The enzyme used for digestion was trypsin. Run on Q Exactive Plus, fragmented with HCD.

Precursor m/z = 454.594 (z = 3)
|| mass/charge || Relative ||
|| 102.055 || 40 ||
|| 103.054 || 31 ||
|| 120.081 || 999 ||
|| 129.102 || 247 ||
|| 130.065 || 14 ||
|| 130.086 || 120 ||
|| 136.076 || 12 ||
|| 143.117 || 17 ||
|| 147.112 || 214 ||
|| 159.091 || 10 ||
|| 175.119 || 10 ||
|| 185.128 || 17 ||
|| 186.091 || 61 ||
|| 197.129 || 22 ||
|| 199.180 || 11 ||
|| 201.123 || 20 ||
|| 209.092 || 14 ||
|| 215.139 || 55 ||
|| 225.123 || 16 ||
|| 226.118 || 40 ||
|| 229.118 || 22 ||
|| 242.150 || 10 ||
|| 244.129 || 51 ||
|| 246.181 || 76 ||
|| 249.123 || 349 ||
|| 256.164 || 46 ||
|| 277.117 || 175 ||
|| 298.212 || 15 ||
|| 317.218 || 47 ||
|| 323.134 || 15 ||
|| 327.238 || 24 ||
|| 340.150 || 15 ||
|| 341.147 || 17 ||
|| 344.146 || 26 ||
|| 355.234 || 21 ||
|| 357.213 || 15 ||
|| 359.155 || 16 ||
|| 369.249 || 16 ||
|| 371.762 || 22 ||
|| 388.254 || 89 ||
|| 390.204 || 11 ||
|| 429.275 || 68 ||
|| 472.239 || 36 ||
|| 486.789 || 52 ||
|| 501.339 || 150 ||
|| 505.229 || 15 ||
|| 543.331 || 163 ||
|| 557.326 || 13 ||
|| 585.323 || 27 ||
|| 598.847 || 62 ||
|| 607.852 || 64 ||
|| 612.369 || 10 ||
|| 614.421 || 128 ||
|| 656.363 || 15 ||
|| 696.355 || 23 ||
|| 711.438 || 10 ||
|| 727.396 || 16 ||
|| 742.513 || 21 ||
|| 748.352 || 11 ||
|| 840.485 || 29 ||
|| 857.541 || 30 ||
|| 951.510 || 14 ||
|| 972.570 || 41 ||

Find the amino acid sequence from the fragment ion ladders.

Charge 3+ and m/z 454.594 put the neutral mass of the precursor at 1360.760 Da.

y series, reading in from the C-terminus, initial value water plus a proton (19.018):
y1 147.112: +128.094 = K
y2 246.181: +99.069 = V
y3 317.218: +71.037 = A
y4 388.254: +71.036 = A
y5 501.339: +113.085 = L/I
y6 614.421: +113.082 = L/I
y7 742.513: +128.092 = K
y8 857.541: +115.028 = D
y9 972.570: +115.029 = D
Final y -> MH+: 389.20 = residues not identified by this step

Reading the b ions from the N-terminus, with a proton (1.007) as the start:
b2 277.117: +276.110 = a gap consistent with E + F
b3 390.204: +113.087 = L/I
b4 505.229: +115.025 = D
b6 748.352: +243.123 = a gap consistent with D + K, or R + S

Together the steps give <276.110>LDDKLLAAVK, with each open stretch written as its mass. L stands for leucine or isoleucine, which have the same mass.

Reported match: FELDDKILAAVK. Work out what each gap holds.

Gap 276.110 -> FE (276.111)
The peptide's calculated mass is 1360.760 Da.

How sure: 0.99
Interpreted peaks:
120.081: immonium F
249.123: a2
129.102: y1-H2O
147.112: y1
277.117: b2
543.331: y10++
501.339: y5
614.421: y6
130.086: y1-NH3
388.254: y4
246.181: y2
429.275: y8++
607.852: y11++
598.847: y11-H2O++
486.789: y9++
244.129: int DK
317.218: y3
256.164: int LAA
972.570: y9
102.055: immonium E
472.239: int LDDK
857.541: y8
344.146: int LDD
371.762: y7++
229.118: int LD
742.513: y7
355.234: int LAAV
201.123: int LD-CO
185.128: int LA
369.249: int ILAA
359.155: int DDK
298.212: int ILA
505.229: b4
357.213: int DKI
748.352: b6
390.204: b3
242.150: int AAV